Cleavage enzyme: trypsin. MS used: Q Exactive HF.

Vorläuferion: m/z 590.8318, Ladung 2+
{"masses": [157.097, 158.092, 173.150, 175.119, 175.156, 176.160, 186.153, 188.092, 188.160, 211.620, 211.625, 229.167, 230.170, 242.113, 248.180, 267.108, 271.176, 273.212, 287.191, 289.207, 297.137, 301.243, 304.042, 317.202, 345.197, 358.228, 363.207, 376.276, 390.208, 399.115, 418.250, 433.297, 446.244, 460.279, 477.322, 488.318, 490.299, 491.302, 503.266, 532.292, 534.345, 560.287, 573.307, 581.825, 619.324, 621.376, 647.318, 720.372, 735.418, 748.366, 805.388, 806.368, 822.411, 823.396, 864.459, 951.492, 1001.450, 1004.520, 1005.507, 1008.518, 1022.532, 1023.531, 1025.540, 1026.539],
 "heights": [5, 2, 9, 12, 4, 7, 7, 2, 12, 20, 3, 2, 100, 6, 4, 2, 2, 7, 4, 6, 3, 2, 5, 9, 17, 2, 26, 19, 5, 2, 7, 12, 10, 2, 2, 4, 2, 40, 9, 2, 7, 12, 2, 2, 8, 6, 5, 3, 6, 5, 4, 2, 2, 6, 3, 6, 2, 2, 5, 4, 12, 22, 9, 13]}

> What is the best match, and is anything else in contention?
[+229.1629]-SENSTGK[+229.1629] [99%]

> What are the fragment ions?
[(230.170, "whole tag"), (376.276, "y1"), (560.287, "b3"), (433.297, "y2"), (446.244, "b2"), (317.202, "b1"), (619.324, "a4"), (418.250, "a2"), (534.345, "y3"), (621.376, "y4"), (735.418, "y5"), (289.207, "a1"), (647.318, "b4"), (748.366, "b5"), (805.388, "b6"), (864.459, "y6"), (720.372, "a5"), (532.292, "a3"), (581.825, "parent-18(2+)")]